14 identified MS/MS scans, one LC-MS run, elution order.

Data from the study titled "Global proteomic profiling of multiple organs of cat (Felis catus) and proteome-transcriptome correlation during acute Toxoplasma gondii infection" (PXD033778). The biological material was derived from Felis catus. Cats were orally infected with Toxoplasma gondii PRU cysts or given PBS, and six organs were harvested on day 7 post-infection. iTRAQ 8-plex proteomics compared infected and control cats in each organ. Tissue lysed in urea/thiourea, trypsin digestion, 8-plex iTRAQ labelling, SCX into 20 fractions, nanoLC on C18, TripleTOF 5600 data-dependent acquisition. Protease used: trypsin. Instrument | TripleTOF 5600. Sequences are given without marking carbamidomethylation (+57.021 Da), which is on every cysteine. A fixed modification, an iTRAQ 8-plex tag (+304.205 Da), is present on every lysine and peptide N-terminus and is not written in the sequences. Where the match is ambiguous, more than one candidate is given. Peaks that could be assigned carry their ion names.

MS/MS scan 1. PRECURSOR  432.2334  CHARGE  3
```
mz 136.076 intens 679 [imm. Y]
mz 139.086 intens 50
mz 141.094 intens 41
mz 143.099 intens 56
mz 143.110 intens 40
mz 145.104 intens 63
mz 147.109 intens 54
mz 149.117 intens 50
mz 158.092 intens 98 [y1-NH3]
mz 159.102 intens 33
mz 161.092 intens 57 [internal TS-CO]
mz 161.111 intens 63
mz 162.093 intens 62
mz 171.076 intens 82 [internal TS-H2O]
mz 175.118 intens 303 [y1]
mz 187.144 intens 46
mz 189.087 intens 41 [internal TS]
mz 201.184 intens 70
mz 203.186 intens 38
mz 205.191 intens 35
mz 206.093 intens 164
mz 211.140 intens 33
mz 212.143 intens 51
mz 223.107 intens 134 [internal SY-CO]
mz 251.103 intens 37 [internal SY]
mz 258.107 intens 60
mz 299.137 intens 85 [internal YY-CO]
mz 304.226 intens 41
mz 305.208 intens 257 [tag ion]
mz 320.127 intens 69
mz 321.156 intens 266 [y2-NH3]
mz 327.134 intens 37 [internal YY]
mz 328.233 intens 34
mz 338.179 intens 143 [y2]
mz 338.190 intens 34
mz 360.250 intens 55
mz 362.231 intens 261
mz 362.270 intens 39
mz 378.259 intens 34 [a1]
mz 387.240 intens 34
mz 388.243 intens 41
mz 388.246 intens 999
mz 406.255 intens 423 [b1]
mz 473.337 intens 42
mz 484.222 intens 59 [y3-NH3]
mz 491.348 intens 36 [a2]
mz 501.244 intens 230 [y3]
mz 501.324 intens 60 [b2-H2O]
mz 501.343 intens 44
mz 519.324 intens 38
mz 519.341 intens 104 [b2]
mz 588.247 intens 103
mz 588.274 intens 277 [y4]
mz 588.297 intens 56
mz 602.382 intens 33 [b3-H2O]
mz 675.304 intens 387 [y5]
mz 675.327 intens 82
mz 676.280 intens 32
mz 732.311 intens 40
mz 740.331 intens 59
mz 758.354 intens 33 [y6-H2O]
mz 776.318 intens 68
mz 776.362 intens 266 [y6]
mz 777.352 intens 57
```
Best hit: TITSSYYR (prob. 99%)
Theoretical neutral mass: 1293.6872 Da | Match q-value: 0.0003

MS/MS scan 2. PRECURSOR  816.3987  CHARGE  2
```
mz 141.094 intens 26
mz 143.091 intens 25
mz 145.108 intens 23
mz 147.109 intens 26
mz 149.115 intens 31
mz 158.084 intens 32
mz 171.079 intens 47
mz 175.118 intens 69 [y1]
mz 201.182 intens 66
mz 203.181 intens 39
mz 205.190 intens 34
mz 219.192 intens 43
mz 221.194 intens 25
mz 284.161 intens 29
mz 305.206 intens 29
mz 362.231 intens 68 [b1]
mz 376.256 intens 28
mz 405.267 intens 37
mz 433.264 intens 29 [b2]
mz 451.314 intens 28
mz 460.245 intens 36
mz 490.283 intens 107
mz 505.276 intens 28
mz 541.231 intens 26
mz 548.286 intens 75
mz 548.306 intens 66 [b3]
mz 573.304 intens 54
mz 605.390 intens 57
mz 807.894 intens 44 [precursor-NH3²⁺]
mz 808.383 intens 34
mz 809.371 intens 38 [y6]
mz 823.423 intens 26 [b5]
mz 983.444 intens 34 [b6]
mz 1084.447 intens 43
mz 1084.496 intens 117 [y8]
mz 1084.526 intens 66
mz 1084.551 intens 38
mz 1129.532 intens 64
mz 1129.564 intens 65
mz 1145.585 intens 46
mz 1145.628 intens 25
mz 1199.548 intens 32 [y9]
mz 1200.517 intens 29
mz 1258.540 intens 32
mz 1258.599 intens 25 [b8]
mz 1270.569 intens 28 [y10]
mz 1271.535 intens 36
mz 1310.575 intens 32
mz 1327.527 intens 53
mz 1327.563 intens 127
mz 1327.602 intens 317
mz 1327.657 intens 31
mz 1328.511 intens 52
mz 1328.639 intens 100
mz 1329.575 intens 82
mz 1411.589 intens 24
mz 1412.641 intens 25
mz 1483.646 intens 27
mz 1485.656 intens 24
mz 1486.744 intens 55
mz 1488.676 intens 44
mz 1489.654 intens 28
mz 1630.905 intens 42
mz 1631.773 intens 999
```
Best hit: GADFQCFQQAR (prob. 90%)
Theoretical neutral mass: 1630.7829 Da | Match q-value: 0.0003 | Source protein: Thrombospondin-like N-terminal domain-containing protein (COL18A1, A0ABI7ZPG2)

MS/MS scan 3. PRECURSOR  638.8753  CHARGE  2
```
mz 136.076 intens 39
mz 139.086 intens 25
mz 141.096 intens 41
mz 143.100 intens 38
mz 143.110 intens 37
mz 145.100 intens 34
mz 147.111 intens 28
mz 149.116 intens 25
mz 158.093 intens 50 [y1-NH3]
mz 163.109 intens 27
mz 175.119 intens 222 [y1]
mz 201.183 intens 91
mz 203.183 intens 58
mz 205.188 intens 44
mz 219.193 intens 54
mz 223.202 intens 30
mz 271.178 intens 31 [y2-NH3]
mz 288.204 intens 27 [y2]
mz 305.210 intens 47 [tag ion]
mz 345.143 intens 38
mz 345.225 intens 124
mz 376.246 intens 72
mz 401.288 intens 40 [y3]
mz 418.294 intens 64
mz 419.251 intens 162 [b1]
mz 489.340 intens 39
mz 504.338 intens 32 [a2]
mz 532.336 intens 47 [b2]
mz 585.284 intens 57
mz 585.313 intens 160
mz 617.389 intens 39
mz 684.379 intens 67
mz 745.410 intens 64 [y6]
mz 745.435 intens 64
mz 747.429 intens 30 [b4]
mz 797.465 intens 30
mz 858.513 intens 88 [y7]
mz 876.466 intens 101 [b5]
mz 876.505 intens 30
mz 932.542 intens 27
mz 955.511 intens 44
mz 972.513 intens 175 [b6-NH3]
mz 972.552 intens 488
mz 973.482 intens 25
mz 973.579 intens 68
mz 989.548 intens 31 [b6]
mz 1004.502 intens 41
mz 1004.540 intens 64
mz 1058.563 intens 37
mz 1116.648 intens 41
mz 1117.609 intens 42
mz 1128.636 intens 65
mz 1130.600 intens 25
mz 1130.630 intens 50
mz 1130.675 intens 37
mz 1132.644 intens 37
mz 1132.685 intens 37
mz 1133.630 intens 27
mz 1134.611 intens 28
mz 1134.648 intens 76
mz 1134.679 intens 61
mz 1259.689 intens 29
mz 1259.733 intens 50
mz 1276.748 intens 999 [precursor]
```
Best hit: NITNELLR (prob. 99%)
Theoretical neutral mass: 1275.7454 Da | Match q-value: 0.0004 | Source protein: Periplakin (PPL, A0ABI7WEE3)

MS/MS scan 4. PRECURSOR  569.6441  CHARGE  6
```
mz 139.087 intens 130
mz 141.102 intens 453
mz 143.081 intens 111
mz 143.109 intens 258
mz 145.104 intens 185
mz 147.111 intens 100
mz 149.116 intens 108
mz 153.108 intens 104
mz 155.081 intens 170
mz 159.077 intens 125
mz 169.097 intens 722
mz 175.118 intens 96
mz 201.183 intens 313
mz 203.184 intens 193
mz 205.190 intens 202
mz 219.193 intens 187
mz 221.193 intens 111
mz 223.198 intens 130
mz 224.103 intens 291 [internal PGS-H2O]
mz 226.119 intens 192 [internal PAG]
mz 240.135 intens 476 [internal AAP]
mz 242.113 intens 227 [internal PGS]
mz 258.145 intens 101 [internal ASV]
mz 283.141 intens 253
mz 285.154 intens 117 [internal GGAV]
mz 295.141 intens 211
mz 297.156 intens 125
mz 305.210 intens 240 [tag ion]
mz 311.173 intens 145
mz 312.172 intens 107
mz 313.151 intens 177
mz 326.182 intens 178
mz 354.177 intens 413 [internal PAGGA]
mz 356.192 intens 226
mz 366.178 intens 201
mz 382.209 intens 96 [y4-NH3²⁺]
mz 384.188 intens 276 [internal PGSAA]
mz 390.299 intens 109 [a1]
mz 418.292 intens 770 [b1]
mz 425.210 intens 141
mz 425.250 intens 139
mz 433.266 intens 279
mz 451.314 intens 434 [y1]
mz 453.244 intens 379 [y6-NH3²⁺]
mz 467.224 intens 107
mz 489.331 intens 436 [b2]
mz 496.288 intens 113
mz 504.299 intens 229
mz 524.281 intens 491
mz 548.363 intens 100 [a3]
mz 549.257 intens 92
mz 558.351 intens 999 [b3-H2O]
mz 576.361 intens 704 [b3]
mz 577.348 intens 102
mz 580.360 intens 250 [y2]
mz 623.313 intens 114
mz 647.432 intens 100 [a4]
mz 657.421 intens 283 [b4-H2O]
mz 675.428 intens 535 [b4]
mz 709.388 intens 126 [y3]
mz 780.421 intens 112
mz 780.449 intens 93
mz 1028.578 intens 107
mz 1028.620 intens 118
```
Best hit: LASVPAGGAVAVSAAPGSAAPAAGSTPAAAEEK (prob. 90%)
Theoretical neutral mass: 3411.8459 Da | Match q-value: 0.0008 | Source protein: Large ribosomal subunit protein P2 (RPLP2, A0ABI7W5G5)

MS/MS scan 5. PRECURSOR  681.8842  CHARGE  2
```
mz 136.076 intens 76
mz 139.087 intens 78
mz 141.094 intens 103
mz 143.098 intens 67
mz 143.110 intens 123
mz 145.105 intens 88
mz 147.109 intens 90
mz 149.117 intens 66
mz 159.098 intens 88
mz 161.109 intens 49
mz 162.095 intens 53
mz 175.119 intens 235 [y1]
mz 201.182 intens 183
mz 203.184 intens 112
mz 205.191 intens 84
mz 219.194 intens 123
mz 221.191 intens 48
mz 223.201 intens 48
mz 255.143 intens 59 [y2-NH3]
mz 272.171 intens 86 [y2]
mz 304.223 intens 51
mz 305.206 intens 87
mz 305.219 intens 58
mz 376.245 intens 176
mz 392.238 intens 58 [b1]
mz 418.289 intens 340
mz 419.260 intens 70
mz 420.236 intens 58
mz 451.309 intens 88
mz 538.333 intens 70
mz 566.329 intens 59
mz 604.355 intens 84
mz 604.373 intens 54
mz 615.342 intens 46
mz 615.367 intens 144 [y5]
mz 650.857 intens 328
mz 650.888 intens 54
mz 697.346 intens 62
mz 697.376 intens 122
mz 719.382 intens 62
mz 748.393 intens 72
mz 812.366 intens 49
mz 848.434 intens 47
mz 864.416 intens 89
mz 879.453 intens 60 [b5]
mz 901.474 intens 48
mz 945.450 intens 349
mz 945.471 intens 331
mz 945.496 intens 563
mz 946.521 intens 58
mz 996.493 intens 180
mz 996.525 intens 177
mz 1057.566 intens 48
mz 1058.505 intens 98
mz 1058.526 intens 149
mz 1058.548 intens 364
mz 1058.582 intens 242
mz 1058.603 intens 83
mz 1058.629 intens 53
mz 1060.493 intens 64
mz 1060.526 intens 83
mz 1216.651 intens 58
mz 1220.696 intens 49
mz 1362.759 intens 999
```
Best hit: SQIDMLVPR (prob. 90%)
Theoretical neutral mass: 1361.7644 Da | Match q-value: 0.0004 | Source protein: Dynamin-type G domain-containing protein (MFN2, A0ABI8AIN0)

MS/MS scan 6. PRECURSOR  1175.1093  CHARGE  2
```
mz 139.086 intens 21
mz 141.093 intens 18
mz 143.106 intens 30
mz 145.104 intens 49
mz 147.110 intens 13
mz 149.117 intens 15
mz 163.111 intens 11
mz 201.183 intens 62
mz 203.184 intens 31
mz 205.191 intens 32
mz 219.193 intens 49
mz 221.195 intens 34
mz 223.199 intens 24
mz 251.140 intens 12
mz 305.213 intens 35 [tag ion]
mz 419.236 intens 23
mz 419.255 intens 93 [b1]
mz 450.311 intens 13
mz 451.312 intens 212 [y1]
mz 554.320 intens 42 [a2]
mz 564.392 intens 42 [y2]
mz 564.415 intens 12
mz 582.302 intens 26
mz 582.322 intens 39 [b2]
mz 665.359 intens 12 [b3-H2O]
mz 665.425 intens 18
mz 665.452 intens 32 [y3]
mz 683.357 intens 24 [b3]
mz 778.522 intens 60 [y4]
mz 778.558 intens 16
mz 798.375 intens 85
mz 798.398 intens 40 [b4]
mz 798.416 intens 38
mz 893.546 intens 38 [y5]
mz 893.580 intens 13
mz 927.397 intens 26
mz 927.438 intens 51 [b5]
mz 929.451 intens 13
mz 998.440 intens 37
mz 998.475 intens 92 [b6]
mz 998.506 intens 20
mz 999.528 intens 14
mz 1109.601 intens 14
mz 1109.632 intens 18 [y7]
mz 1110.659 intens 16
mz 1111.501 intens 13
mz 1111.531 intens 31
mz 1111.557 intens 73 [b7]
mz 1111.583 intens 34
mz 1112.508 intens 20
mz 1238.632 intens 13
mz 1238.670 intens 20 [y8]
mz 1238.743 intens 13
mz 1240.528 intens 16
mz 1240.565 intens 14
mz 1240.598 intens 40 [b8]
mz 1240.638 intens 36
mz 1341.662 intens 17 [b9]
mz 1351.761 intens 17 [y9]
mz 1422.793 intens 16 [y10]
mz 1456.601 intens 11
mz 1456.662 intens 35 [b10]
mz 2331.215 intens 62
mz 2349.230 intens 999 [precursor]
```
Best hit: NYTDEAIETDDLTIK (prob. 99%)
Theoretical neutral mass: 2348.2209 Da | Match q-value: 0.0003 | Source protein: Proteasome subunit alpha type (PSMA7, A0ABI7WH12)

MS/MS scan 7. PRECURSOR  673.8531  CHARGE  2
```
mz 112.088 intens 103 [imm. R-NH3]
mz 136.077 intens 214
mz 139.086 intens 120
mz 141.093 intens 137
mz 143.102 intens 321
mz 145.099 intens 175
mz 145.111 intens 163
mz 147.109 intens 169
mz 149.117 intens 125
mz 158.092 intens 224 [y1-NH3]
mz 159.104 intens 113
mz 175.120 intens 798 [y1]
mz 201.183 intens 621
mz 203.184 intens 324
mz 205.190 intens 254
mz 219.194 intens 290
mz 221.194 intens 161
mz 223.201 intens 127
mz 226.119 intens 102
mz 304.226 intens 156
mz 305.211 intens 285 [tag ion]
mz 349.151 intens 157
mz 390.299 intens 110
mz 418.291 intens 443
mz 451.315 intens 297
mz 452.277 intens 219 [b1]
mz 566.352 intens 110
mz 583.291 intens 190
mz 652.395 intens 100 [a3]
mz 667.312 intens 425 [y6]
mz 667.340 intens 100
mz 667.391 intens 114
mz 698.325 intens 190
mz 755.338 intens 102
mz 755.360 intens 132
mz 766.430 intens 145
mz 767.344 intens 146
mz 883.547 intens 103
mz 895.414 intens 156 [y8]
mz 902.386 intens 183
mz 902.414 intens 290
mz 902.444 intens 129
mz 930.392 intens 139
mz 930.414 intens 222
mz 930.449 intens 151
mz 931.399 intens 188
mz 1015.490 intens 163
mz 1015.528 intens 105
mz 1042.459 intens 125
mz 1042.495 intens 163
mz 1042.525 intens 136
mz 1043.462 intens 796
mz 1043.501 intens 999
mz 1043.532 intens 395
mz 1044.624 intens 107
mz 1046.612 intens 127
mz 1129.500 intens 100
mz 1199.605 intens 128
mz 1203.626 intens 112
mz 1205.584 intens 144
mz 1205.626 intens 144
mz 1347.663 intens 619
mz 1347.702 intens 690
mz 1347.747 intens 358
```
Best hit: FLDNFSSGR (prob. 90%)
Theoretical neutral mass: 1345.6933 Da | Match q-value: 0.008 | Source protein: DNA/pantothenate metabolism flavoprotein C-terminal domain-containing protein (PPCS, A0ABI8ABC3)

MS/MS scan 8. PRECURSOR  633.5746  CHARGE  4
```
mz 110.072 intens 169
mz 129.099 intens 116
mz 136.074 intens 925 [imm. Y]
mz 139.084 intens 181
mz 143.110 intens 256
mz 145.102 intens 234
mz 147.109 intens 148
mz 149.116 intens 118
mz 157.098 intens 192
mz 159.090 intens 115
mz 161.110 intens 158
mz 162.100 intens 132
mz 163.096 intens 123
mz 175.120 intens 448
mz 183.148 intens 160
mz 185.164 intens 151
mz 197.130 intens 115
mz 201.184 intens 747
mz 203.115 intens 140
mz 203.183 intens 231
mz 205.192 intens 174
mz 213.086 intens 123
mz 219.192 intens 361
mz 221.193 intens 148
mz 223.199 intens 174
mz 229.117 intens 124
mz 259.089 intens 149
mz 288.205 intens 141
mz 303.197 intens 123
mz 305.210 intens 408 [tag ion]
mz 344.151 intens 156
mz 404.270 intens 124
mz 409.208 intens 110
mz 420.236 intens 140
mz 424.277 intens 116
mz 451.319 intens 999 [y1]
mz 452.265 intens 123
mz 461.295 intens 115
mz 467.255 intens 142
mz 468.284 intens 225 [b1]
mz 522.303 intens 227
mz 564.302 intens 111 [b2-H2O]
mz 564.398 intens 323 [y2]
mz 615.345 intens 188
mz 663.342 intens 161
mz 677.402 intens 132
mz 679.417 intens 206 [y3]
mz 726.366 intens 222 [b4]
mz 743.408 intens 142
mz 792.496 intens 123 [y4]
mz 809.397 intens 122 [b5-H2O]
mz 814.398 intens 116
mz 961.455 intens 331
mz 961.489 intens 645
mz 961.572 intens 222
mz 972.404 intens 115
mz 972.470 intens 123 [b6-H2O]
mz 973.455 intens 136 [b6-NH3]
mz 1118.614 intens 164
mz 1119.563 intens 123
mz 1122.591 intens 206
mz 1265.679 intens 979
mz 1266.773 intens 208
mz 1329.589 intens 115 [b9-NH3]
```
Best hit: YNSGTYNNQYMVLDLK (prob. 90%)
Theoretical neutral mass: 2530.2987 Da | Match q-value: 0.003 | Source protein: Phospholipase B-like (PLBD1, A0ABI7ZFE1)

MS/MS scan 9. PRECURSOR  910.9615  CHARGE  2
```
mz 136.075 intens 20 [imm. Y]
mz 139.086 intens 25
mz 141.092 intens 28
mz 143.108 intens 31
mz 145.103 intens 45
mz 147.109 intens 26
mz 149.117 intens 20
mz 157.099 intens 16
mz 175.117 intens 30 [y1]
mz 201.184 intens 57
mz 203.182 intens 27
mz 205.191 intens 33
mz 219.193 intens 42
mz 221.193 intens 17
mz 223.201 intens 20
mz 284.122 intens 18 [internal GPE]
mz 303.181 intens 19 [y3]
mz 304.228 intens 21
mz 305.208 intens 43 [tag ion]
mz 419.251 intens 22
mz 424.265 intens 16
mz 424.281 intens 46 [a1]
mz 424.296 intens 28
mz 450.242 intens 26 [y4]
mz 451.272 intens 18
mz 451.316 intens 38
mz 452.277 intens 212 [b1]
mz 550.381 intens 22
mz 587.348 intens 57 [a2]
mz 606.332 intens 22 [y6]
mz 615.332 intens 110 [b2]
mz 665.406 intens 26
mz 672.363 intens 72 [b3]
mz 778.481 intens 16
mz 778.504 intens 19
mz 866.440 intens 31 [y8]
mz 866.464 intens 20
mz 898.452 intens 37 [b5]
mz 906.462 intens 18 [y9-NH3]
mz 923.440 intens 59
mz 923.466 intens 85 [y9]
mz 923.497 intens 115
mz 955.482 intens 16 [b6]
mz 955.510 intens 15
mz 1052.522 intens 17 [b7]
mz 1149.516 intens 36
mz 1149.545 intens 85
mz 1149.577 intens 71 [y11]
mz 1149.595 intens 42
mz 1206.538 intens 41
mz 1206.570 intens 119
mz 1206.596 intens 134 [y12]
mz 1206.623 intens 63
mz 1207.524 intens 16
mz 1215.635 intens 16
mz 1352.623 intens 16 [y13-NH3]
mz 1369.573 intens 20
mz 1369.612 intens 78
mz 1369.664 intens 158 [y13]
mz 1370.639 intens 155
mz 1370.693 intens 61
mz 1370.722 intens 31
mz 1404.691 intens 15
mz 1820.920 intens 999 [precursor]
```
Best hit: FYGPEGPYGVFAGR (prob. 99%)
Theoretical neutral mass: 1819.9200 Da | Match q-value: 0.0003 | Source protein: Membrane-associated progesterone receptor component 1 (PGRMC1, A0ABI7VWR1)

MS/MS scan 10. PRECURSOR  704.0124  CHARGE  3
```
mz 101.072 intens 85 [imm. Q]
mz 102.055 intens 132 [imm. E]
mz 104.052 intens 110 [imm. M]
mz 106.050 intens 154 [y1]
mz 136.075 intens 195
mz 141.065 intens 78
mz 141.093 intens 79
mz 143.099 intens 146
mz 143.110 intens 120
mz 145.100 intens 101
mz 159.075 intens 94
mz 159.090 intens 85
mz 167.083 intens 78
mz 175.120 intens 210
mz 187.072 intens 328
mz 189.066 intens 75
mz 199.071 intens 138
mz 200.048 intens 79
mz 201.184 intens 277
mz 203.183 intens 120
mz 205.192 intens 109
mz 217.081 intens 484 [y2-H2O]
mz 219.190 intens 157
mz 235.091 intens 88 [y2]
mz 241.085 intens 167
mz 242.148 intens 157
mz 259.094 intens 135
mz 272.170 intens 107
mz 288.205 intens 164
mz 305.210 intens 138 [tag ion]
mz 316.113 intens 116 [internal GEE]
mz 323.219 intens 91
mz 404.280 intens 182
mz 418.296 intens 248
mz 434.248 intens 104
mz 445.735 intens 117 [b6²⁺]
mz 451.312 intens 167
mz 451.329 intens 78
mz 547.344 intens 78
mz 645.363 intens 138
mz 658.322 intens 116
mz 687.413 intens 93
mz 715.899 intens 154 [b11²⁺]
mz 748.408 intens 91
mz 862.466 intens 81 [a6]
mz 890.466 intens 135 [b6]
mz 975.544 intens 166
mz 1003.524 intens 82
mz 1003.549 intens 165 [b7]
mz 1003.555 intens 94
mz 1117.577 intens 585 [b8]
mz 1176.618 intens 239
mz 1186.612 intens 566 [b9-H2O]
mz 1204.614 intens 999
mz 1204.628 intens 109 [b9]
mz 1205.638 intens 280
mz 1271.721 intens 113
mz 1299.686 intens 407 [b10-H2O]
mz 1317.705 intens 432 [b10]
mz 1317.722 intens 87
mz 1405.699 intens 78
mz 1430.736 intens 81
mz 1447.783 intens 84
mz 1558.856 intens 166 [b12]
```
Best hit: GDRDAAINSLLQMGEES (prob. 99%)
Theoretical neutral mass: 2109.0315 Da | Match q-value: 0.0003 | Source protein: Toll interacting protein (TOLLIP, A0ABI7W756)

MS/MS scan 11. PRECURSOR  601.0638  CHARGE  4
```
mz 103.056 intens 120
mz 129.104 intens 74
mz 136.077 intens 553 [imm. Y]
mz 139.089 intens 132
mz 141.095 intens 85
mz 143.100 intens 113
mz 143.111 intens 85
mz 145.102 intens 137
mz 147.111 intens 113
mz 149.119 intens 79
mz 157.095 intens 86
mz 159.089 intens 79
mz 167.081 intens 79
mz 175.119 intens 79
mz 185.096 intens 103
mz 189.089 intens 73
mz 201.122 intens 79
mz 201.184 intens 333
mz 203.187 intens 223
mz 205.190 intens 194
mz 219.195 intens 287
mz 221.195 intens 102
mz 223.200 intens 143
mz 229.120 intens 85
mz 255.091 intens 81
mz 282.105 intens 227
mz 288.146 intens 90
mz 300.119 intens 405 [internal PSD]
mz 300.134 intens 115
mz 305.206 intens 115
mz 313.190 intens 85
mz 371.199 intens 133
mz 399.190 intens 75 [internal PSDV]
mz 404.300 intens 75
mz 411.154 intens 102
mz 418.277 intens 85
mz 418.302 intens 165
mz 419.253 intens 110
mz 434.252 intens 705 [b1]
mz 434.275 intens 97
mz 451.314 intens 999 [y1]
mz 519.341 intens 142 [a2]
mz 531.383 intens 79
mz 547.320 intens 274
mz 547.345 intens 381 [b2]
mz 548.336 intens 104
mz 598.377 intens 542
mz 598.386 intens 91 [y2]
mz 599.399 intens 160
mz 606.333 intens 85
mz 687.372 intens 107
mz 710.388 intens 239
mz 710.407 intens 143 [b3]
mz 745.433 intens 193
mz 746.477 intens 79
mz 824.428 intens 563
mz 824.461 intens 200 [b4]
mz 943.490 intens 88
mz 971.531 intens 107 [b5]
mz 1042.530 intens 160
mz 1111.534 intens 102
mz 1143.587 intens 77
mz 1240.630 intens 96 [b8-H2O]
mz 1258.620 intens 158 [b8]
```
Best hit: ELYNFASEPSDVFFK (prob. 99%)
Theoretical neutral mass: 2400.2463 Da | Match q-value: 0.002 | Source protein: Collagen type VI alpha 3 chain (COL6A3, A0ABI7X184)

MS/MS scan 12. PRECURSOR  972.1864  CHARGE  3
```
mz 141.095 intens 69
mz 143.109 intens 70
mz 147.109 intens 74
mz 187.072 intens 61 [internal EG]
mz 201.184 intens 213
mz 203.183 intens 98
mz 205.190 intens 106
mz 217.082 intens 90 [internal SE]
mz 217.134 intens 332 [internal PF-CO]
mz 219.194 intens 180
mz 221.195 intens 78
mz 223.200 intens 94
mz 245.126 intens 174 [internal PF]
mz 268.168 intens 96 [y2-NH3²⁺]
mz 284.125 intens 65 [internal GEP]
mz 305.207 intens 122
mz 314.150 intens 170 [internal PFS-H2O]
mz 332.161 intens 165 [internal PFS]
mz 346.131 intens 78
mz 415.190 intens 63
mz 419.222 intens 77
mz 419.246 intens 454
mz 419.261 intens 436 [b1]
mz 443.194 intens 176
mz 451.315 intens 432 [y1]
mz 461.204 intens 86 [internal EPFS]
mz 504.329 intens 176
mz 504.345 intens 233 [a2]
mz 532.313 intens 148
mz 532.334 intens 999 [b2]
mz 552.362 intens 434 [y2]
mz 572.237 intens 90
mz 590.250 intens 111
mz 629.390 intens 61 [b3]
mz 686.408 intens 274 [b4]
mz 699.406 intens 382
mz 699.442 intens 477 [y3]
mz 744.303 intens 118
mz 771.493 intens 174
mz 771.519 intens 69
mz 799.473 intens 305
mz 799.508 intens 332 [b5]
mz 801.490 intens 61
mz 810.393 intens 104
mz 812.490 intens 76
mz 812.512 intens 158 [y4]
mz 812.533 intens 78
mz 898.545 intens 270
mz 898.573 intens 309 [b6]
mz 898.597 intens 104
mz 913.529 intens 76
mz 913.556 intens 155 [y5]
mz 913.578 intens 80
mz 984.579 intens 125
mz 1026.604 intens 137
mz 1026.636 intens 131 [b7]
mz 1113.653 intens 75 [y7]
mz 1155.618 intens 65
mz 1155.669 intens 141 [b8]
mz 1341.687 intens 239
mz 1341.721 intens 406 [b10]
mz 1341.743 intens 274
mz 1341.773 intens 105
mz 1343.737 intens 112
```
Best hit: NLPGLVQEGEPFSEEATLFTK (prob. 99%)
Theoretical neutral mass: 2913.5585 Da | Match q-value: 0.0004 | Source protein: Staphylococcal nuclease domain-containing protein (SND1, A0ABI7WSD9)

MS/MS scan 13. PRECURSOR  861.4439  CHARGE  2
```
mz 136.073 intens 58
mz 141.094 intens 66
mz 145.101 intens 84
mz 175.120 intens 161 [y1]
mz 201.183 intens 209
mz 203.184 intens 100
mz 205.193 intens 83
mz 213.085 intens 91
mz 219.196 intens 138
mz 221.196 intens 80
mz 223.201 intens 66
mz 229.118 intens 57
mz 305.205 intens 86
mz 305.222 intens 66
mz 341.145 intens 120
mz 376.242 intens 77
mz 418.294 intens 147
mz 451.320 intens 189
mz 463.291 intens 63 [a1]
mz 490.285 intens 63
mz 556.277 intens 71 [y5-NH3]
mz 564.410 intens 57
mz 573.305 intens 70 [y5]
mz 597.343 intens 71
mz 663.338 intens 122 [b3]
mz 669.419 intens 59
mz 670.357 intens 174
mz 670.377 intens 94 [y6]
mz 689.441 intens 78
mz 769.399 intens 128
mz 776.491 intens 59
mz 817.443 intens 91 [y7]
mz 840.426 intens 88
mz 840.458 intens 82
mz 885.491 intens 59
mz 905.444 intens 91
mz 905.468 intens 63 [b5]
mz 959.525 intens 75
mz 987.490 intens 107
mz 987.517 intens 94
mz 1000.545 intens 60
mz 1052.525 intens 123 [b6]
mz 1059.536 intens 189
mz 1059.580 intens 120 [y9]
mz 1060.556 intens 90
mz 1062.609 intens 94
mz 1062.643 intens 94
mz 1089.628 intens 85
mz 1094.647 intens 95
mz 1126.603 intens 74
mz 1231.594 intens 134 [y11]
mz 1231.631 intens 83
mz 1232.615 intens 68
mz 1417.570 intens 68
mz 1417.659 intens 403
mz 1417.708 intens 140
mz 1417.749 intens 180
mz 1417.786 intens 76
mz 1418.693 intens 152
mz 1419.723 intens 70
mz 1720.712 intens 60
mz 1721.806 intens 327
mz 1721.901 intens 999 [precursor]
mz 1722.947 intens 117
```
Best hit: WGDIEFPPPFGR (prob. 90%)
Theoretical neutral mass: 1720.8880 Da | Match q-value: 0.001 | Source protein: ATP-citrate synthase (ACLY, A0ABI8A244)

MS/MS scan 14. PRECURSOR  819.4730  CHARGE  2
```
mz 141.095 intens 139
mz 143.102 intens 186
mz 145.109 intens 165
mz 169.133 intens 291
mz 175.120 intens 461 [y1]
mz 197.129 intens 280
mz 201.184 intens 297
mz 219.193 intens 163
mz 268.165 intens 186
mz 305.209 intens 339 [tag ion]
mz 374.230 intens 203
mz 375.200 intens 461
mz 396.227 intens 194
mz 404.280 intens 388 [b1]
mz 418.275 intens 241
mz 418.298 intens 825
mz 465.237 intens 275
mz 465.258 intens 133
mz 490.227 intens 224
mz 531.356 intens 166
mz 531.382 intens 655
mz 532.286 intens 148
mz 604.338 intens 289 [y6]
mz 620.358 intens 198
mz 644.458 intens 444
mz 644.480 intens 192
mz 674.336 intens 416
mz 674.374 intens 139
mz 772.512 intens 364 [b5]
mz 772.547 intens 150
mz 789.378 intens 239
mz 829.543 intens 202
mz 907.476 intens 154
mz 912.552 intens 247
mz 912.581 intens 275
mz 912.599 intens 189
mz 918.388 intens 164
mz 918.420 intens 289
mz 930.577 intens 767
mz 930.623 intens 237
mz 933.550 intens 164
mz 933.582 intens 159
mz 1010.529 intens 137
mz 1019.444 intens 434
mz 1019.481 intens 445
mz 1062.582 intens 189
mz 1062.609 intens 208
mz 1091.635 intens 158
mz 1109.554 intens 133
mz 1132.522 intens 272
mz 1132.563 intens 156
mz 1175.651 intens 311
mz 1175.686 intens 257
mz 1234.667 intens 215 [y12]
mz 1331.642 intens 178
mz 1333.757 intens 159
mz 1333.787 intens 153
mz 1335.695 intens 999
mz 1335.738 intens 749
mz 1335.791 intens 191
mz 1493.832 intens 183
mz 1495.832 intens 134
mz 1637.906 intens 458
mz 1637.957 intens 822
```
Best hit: VLAIAFDTTLGGR (prob. 90%)
Theoretical neutral mass: 1636.9455 Da | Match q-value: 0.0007 | Source protein: Heat shock 70 kDa protein 4 (HSPA4, A0ABI7ZTF3)